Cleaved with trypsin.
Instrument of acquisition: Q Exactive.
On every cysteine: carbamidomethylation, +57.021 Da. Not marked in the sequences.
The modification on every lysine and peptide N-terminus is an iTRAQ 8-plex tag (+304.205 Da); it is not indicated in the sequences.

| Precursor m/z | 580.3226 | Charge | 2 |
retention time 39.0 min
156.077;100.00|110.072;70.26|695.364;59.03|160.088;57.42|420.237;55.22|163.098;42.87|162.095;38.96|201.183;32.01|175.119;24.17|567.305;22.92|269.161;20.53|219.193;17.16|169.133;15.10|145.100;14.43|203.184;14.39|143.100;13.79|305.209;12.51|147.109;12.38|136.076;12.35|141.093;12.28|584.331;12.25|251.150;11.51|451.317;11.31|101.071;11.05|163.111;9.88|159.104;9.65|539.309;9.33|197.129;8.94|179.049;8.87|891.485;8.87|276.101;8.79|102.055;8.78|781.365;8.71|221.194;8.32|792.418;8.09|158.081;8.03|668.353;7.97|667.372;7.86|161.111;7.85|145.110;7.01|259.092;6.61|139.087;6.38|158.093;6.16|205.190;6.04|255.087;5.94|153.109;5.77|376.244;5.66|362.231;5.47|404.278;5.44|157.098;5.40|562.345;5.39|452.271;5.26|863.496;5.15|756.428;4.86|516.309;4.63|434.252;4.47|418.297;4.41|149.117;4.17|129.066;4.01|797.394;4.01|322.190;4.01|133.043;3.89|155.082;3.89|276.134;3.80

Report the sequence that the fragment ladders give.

The 2+ precursor ion, m/z 580.3226, has neutral mass 1158.631 Da.

b ladder, read from the N-terminal end, beginning with a proton (1.007):
b1 420.237: +419.230 = D with the terminal +304.21
b2 567.305: +147.068 = F
b3 695.364: +128.059 = Q
b4 792.418: +97.054 = P
b5 891.485: +99.067 = V
Taking water and the last b ion from MH+ leaves 250.14 = possibly H + L/I

These singly charged ions give only part of the sequence: DFQPV(250.14 Da).

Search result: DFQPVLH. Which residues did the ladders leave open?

250.14 Da is LH, whose residues add up to 250.143.
Calculated mass 1158.634 Da; observed 1158.631 Da.

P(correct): 0.98
Identified fragments: {"101.07": "Q immonium", "110.07": "H immonium", "156.08": "y1+", "251.15": "y2-H2O+", "269.16": "y2+", "420.24": "b1+", "539.31": "a2+", "567.31": "b2+", "667.37": "a3+", "695.36": "b3+", "792.42": "b4+", "863.50": "a5+", "891.49": "b5+"}